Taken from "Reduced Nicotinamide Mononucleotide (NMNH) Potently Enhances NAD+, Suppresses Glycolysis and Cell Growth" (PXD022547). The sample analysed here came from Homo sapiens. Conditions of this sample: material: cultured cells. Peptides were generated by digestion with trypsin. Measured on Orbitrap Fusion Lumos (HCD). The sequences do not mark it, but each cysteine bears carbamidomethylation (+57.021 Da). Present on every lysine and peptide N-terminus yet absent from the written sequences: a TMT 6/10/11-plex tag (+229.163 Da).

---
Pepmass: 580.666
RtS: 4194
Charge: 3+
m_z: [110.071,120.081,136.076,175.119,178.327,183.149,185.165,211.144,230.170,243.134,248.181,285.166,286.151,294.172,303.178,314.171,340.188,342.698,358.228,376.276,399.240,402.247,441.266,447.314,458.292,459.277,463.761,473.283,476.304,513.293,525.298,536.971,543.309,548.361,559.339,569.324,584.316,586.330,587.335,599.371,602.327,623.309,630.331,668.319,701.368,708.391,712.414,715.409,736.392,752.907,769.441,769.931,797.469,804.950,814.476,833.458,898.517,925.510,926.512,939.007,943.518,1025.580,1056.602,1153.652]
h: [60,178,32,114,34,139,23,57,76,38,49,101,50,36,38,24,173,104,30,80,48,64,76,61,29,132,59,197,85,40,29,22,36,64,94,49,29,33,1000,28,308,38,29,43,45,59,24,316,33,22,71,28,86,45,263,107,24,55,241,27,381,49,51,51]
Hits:
1) AGTQPLEVLEAVQR (almost certain, 99%)
Monoisotopic mass: 1738.9780 Da | Source protein: Ubiquitin-like modifier-activating enzyme 1 (UBA1, P22314) | Neutral mass: 1738.976 Da | Cleavage: one end was not made by the enzyme | Order not shown by the fragments: A1-G2
Peaks accounted for: 175.119 y1, 303.178 y2, 402.247 y3, 473.283 y4, 602.327 y5, 715.409 y6, 814.476 y7, 943.518 y8, 1056.602 y9, 1153.652 y10, 358.228 b2, 459.277 b3, 587.335 b4, 797.469 b6, 926.512 b7, 1025.580 b8, 285.166 y2-H2O, 286.151 y2-NH3, 584.316 y5-H2O, 925.510 y8-H2O, 441.266 b3-H2O, 569.324 b4-H2O, 559.339 a4, 898.517 a7, 183.149 int(PL-CO), 211.144 int(PL), 243.134 int(LE), 314.171 int(LEA), 340.188 int(PLE), 230.170 whole tag